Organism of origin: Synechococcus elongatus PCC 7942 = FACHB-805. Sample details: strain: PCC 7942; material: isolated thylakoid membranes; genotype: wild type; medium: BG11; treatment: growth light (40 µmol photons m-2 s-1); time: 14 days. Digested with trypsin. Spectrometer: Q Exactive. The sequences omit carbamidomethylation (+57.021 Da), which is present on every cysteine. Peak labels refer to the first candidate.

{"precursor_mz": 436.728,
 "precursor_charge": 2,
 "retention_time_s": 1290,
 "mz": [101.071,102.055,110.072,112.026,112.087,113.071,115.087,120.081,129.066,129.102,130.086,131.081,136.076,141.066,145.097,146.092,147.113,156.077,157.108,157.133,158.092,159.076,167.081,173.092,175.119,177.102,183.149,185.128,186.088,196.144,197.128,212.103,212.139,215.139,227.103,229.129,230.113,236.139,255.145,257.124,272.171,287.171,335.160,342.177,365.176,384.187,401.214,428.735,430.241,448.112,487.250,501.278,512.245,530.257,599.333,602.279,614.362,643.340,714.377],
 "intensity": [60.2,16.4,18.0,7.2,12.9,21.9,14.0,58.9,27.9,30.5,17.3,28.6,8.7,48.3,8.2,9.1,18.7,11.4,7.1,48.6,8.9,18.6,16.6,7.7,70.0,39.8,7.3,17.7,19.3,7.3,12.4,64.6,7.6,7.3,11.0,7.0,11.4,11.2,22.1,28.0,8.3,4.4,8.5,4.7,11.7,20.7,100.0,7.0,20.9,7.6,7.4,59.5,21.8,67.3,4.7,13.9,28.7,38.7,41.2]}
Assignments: 102.055 (imm(E)), 112.087 (imm(R-17)), 131.081 (a2), 141.066 (b2-18), 145.097 (int(TA-28)), 157.108 (y1-18), 157.133 (int(AI-28)), 158.092 (y1-17), 159.076 (b2), 173.092 (int(TA)), 175.119 (y1), 185.128 (int(AI)), 212.103 (b3-18), 227.103 (int(EP)), 230.113 (b3), 384.187 (y3-17), 401.214 (y3), 512.245 (y4-18), 530.257 (y4), 643.340 (y5), 714.377 (y6)
Interpretation: GTAIEPER
Confidence: confident, 99%
Other possibilities: -
PTMs: none | Formula: C36H61N11O14 | Bond coverage: 5 of 7 | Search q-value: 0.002 | Precursor neutral mass: 871.441 Da | Residues the ladder does not order: G1-T2, P6-E7